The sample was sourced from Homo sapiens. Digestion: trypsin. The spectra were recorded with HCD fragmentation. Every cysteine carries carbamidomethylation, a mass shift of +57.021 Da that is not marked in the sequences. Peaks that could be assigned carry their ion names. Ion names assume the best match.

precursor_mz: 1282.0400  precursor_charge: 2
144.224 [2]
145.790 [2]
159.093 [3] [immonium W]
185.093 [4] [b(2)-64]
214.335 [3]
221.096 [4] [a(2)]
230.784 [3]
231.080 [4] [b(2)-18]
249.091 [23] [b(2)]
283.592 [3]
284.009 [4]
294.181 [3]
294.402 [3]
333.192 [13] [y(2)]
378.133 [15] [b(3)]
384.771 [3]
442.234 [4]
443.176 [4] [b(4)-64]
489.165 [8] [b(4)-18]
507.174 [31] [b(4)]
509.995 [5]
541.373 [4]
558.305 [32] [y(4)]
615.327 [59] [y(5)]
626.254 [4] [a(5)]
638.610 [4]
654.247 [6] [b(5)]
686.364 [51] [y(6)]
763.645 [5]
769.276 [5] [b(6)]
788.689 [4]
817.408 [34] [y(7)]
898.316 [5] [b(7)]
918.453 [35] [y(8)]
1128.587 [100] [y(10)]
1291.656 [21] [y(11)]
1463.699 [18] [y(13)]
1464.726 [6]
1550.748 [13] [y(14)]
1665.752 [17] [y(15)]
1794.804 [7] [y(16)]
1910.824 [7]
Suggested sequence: M[+15.9949]TEEFDEDSGDYPLTMAGPQWK (0.99)
Mods: oxidation on M1 | Elemental formula: C111H159N25O41S2 | Protein's organism: Homo sapiens | Observed mass: 2562.065 Da